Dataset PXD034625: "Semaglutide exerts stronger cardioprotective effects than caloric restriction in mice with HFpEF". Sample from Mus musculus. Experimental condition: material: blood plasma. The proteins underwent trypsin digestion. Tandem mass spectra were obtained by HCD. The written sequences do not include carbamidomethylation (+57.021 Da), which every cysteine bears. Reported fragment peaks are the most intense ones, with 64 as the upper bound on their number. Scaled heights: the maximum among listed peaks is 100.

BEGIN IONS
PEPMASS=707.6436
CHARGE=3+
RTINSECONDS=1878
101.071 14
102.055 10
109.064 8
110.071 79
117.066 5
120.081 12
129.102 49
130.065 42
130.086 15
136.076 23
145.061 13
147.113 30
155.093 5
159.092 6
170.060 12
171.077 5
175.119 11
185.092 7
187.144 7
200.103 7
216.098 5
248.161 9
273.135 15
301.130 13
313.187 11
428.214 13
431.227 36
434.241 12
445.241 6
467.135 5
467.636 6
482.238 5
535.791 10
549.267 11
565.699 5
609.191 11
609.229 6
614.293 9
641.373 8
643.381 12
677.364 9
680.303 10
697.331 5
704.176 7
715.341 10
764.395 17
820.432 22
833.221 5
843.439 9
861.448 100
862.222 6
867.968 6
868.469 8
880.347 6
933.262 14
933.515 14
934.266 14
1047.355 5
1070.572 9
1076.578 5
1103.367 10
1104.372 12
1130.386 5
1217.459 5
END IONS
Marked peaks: y1 +K 147.113, y2 +T 248.161, y3 +W 434.241, y4 +D 549.267, y5 +K 677.364, y6 +S 764.395, y7 +P 861.448, y7++ 431.227, b2 +HY 301.130, b6 862.222, b7 +A 933.262, b7++ 467.135, y1-H2O 129.102, y1-NH3 130.086, y7-H2O 843.439, a2 273.135, int. PS 185.092, int. PSK 313.187, int. PSKD 428.214, int. PSKDW 614.293, int. PSKDWT 715.341, immonium E 102.055, immonium H 110.071, immonium Y 136.076, immonium W 159.092, b7++ 13C 467.636, b7 13C 934.266
Top hit: HYYESEALTIPSKDWTK with an iron(III) ion in place of three protons (+52.911 Da); the site is not settled, probability 90%
Precursor neutral mass: 2119.909 Da